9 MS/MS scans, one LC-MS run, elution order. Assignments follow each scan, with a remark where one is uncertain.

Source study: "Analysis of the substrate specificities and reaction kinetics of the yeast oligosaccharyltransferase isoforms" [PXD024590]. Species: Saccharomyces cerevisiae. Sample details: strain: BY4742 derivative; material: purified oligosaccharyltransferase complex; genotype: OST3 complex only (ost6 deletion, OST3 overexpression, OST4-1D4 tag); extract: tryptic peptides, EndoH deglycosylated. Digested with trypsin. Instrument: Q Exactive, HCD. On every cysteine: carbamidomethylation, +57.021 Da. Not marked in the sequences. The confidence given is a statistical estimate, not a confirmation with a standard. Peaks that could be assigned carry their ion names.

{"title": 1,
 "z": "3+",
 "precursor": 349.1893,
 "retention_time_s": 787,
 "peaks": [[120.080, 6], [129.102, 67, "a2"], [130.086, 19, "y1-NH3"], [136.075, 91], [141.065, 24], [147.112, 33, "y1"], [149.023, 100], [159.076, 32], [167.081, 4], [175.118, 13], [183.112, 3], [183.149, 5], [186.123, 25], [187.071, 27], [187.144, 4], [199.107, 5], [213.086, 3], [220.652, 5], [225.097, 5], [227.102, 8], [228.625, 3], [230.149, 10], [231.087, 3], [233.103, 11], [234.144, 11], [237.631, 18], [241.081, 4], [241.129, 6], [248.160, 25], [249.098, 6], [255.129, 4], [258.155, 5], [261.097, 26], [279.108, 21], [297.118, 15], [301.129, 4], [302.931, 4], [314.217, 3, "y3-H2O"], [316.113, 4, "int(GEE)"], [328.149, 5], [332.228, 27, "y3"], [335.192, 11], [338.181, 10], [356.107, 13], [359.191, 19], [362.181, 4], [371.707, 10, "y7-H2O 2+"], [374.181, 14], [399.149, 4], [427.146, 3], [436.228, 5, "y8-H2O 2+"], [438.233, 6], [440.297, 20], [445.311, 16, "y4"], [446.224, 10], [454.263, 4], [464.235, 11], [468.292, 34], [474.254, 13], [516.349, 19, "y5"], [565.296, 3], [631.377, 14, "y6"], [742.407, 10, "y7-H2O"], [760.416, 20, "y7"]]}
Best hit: VGEEDALGKK
Confidence in the match: confident, 98%
Formula: C44H76N12O17; Share of listed intensity explained: 25%; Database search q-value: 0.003; Source protein: Probable DNA-binding protein SNT1 (SNT1, P25357); Order not fixed by the main ion series: V1-E3, G8-K9

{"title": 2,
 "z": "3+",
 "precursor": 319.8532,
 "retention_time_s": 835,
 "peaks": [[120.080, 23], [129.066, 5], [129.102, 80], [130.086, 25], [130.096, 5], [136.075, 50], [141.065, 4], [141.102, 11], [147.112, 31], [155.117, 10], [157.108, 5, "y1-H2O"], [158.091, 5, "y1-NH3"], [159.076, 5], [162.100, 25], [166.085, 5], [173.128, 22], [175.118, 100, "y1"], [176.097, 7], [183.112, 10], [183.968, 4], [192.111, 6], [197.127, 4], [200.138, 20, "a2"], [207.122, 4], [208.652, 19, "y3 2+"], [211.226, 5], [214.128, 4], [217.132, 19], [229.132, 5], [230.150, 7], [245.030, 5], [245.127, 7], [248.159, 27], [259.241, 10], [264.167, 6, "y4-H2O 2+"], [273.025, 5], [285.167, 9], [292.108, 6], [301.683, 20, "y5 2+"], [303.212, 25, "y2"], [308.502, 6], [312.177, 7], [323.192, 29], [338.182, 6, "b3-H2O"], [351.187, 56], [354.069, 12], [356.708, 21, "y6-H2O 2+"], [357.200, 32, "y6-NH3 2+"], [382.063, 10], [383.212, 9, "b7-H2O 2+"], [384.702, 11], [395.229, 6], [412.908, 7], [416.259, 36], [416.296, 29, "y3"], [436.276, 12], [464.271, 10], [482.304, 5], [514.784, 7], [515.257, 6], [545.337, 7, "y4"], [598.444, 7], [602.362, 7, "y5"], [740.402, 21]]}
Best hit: NIQGELKR
Confidence in the match: likely, 80%

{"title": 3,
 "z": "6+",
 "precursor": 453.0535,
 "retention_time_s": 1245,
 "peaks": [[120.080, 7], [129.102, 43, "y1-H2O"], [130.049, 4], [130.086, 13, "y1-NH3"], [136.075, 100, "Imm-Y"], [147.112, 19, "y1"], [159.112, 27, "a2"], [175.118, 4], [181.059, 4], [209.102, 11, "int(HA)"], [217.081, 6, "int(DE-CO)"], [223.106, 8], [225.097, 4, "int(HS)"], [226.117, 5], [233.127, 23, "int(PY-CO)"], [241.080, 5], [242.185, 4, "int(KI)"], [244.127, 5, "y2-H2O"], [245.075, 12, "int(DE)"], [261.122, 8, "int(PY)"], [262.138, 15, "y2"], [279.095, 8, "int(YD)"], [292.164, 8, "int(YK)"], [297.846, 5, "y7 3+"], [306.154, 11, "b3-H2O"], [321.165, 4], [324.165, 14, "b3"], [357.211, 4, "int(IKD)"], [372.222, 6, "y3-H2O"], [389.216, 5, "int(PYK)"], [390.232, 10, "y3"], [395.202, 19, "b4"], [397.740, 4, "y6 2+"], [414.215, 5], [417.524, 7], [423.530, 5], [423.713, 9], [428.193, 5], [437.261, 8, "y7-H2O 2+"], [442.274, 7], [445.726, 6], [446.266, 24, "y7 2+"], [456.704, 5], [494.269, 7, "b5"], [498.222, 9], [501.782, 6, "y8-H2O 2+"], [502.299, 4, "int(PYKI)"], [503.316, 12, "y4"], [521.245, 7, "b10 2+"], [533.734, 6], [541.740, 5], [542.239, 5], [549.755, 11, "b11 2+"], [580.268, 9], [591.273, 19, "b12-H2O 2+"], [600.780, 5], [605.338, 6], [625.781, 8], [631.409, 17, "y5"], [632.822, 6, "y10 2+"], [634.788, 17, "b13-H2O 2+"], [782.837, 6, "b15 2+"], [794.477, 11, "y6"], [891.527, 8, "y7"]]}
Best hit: SVHAVHSHADGTSYDEEPYKIKDK
Confidence in the match: confident, 99%
Formula: C118H177N33O41; Share of listed intensity explained: 79%; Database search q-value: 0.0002; Source protein: Dolichyl-diphosphooligosaccharide--protein glycosyltransferase subunit WBP1 (WBP1, P33767); Order not fixed by the main ion series: S1-H3, H6-D10, T12-Y14

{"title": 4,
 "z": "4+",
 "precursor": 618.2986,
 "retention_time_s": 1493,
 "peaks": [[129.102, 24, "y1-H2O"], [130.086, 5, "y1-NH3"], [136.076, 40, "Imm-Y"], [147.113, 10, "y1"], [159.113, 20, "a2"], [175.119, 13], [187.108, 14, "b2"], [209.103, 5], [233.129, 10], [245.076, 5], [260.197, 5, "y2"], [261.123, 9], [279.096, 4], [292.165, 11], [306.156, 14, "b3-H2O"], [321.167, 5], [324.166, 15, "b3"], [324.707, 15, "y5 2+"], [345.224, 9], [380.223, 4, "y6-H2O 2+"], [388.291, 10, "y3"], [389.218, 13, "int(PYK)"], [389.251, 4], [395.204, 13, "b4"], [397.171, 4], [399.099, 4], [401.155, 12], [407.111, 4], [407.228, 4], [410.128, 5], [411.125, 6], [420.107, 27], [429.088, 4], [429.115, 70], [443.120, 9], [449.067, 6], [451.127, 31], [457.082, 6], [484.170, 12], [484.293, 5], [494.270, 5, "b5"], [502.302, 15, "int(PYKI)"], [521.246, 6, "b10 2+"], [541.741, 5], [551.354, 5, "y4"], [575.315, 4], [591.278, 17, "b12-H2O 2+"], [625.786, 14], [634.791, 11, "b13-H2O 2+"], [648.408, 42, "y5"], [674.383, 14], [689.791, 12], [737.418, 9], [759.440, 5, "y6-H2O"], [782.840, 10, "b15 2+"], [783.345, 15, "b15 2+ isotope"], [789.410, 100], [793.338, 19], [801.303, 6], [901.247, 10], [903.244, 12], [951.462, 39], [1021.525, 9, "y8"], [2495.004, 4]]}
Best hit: SVHAVHSHADGTSYDEEPYKIK
Confidence in the match: confident, 99%
Formula: C108H160N30O37; Share of listed intensity explained: 39%; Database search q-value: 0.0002; Source protein: Dolichyl-diphosphooligosaccharide--protein glycosyltransferase subunit WBP1 (WBP1, P33767); Order not fixed by the main ion series: S1-V2, H6-D10, G11-Y14

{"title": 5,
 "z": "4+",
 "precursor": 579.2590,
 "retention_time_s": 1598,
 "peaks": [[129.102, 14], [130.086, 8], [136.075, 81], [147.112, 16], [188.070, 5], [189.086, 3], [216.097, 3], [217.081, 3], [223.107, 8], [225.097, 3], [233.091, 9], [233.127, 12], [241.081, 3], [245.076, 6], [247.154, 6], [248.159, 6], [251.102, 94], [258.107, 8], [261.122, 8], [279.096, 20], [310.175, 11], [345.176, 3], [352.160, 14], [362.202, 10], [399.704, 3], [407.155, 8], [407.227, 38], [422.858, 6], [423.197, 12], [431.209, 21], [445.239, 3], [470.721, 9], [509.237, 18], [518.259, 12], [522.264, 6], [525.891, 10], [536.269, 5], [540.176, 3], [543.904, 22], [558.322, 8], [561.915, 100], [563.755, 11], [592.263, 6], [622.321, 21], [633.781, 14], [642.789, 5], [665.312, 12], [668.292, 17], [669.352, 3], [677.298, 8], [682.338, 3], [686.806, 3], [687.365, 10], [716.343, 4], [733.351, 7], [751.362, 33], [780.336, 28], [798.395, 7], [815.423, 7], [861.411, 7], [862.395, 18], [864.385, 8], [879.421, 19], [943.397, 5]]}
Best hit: not identified

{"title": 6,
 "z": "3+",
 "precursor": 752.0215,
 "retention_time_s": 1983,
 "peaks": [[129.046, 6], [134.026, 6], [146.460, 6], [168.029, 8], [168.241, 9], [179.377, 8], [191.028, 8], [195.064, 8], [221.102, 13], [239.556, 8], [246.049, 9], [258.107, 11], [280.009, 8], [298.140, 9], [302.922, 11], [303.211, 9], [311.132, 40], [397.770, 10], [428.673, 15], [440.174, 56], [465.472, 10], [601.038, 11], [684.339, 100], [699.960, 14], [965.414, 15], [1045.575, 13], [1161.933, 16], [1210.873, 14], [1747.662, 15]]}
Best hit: unassigned

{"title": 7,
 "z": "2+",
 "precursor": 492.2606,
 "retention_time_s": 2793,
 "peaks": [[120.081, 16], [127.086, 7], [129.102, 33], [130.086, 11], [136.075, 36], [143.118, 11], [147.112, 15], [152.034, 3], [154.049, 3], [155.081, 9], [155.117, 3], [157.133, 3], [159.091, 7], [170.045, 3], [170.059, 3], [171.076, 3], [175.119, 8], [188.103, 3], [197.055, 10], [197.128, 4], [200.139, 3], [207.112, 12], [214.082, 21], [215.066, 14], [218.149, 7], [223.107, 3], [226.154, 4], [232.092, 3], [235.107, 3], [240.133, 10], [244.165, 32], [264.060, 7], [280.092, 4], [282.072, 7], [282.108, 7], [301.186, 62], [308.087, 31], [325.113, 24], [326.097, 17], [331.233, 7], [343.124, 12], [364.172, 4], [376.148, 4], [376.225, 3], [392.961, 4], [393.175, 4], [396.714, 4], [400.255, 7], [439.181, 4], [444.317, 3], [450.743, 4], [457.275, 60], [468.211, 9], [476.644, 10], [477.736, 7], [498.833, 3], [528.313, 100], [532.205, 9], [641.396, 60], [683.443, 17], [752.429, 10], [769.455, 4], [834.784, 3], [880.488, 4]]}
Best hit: no reliable match

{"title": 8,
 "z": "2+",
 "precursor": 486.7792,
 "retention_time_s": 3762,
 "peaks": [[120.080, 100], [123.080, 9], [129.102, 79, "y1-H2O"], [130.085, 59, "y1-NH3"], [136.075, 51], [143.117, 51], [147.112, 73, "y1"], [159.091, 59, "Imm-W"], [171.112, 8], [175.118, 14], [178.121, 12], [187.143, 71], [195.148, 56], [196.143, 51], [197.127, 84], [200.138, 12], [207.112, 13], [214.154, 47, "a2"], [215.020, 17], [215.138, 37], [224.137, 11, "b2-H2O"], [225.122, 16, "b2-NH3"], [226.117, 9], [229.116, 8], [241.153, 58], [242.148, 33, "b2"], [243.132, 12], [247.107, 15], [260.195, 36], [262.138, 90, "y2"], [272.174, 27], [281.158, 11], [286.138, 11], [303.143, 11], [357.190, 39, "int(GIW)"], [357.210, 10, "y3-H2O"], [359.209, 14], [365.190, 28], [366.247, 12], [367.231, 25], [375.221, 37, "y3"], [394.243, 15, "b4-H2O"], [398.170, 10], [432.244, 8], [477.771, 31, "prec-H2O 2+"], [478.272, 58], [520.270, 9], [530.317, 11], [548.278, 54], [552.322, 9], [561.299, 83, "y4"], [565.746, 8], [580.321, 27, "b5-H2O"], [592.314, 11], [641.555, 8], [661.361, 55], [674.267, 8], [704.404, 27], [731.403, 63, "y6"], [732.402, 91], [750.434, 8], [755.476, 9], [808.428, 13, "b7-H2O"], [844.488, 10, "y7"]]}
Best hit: QLGIWIDK
Confidence in the match: probable, 95%
Formula: C46H73N11O12; Share of listed intensity explained: 39%; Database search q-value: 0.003; Source protein: Guanine-nucleotide exchange factor YEL1 (YEL1, P34225); Order not fixed by the main ion series: G3-I4

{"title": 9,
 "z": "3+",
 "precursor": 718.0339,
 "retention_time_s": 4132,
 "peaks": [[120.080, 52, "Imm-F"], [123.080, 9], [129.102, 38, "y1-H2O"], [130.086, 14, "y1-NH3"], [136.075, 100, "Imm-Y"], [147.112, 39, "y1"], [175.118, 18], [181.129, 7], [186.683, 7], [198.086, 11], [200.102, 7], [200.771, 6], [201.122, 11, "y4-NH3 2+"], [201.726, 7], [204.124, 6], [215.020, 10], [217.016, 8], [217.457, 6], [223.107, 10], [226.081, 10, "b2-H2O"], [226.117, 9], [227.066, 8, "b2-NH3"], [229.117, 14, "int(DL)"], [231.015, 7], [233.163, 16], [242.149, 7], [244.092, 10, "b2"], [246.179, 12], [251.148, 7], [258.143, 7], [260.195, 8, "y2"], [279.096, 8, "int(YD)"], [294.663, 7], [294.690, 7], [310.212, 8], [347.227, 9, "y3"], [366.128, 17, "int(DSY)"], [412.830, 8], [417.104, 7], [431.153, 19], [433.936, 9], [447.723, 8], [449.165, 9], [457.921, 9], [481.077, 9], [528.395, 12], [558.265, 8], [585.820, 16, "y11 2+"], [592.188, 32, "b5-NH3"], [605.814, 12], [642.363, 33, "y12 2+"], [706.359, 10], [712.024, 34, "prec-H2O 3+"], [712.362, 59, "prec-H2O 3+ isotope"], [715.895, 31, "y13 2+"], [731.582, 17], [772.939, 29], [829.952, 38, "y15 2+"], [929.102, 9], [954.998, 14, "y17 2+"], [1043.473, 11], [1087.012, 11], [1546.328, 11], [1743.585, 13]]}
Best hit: QDSYDLFLGGFRPHTASIK
Confidence in the match: probable, 90%
Formula: C98H146N26O29; Share of listed intensity explained: 59%; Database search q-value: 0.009; Source protein: Phosphatidylinositol-3-phosphatase SAC1 (SAC1, P32368); Order not fixed by the main ion series: Q1-D2, S3-Y4, D5-L6, G9-A16